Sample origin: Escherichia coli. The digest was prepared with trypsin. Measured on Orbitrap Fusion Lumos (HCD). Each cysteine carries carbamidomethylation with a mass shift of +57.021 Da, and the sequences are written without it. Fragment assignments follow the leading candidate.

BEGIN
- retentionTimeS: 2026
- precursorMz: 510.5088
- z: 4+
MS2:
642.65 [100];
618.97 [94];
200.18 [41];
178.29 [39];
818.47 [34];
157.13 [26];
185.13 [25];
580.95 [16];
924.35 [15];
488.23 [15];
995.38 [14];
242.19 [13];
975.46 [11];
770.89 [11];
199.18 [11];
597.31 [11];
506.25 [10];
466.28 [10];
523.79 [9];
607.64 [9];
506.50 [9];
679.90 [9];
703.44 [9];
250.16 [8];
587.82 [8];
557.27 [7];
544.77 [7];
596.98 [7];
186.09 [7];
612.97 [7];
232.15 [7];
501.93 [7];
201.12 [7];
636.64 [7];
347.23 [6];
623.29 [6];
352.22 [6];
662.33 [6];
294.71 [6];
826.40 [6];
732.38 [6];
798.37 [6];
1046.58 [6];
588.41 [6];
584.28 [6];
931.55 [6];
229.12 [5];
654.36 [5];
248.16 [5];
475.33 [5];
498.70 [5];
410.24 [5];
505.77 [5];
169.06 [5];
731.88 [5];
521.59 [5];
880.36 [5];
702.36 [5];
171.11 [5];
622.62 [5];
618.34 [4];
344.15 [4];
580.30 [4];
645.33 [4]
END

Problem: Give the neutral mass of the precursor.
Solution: A neutral mass of 2038.006 Da follows from (m/z − 1.00728) × 4.

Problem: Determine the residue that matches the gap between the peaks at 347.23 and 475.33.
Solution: The gap is 128.10, which matches lysine (K), residue mass 128.09.

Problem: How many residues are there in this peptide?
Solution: 19 residues.

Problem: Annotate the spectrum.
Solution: {"y2": 248.16, "y3": 347.23, "y4": 475.33, "y5": 588.41, "y5^2": 294.71, "y6": 703.44, "y6^2": 352.22, "y7": 818.47, "y8": 931.55, "y8^2": 466.28, "y9": 1046.58, "y9^2": 523.79, "y11^2": 587.82, "y12^2": 645.33, "y13^2": 702.36, "y14^2": 770.89, "y15^3": 557.27, "y16^3": 580.95, "y17^3": 618.97, "y18^3": 642.65, "b2": 185.13, "y15-H2O^2": 826.40, "a2": 157.13, "precursor-NH3^4": 506.25, "AN internal": 186.09, "VT internal": 201.12, "DI internal": 229.12, "LK internal": 242.19, "DID internal": 344.15, "precursor-NH3^4 iso1": 506.50}

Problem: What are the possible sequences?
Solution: IANAEHNDGADIDDLKVTK, very high

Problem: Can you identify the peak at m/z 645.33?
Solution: Ion: y12^2. m/z: 645.33. Corresponds to the last 12 residues (DGADIDDLKVTK), charge 2+.

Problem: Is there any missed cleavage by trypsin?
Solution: The sequence shows 1: after K16.